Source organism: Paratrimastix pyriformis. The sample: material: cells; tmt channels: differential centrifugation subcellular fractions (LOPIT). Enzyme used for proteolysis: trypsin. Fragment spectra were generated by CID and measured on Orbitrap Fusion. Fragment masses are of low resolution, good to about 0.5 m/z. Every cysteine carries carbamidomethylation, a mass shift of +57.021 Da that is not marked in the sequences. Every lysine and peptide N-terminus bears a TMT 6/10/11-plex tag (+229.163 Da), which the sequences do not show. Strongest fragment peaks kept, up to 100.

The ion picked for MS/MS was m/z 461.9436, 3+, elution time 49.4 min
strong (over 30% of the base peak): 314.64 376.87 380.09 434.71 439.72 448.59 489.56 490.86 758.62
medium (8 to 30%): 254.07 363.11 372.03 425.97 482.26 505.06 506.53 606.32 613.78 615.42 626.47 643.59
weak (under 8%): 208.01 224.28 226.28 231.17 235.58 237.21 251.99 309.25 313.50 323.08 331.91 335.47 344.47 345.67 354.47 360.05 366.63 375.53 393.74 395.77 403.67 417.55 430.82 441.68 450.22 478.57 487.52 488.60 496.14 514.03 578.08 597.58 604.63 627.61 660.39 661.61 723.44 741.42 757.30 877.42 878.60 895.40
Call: YLHDHIK
Assignment confidence: firm
Modifications: only the fixed ones; Mass error: +1.0 ppm; Backbone bonds with an ion: 5 of 6; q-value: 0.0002; Species: Paratrimastix pyriformis; Neutral mass: 1382.809 Da
Ion assignments:
254.07 → b(2)²⁺
380.09 → b(4)²⁺
439.72 → y(5)²⁺ or b(5)-H2O²⁺
448.59 → b(5)²⁺
489.56 → y(2)
505.06 → b(6)²⁺
506.53 → b(2)
626.47 → y(3)
627.61 → y(3) iso1
643.59 → b(3)
758.62 → b(4)